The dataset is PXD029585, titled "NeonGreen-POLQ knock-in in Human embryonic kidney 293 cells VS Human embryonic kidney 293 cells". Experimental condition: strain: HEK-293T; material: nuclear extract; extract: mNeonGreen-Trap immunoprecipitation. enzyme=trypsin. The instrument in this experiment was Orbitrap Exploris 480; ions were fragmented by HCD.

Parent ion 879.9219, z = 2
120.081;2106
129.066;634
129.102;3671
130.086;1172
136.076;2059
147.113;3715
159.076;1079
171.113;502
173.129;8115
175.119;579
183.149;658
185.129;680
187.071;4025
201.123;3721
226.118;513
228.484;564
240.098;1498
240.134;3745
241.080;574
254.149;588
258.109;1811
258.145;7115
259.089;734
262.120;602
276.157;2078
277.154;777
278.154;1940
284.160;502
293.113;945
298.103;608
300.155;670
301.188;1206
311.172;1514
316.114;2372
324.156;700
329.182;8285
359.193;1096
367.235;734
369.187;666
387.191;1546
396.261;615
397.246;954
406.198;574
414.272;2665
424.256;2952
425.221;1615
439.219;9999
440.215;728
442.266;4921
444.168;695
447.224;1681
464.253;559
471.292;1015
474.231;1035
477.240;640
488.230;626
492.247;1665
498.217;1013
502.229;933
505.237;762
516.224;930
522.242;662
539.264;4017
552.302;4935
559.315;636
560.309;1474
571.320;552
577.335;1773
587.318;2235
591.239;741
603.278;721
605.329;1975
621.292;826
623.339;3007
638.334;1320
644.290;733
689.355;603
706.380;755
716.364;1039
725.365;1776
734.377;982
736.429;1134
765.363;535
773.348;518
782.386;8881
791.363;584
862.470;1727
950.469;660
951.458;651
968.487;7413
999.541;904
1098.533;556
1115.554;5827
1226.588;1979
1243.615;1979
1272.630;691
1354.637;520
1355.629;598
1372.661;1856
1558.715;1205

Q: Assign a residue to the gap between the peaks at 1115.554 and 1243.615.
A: Observed 128.061, residue mass 128.059, matched to glutamine (Q).

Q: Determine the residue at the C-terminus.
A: Lysine, written K.

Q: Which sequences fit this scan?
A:
- SLGEEQFSVGSVNFMK (prob. 99%)

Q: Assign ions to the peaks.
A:
147.113 y1
278.154 y2
425.221 y3
539.264 y4
638.334 y5
725.365 y6
782.386 y7
968.487 y9
1115.554 y10
1243.615 y11
1372.661 y12
1558.715 y14
201.123 b2
258.145 b3
387.191 b4
644.290 b6
791.363 b7
129.102 y1-H2O
130.086 y1-NH3
522.242 y4-NH3
765.363 y7-NH3
950.469 y9-H2O
951.458 y9-NH3
1098.533 y10-NH3
1226.588 y11-NH3
1354.637 y12-H2O
1355.629 y12-NH3
240.134 b3-H2O
498.217 b5-H2O
773.348 b7-H2O
173.129 a2
359.193 a4
159.076 int GE-CO
171.113 int LG
187.071 int GE
240.098 int EQ-H2O
258.109 int EQ
262.120 int NF
298.103 int GEE-H2O
300.155 int LGE
316.114 int GEE
120.081 imm F

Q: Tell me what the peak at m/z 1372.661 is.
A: Peak at m/z 1372.661, assigned y12: the last 12 residues (EQFSVGSVNFMK), charge 1+.

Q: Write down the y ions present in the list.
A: y1, y2, y3, y4, y5, y6, y7, y9, y10, y11, y12 and y14.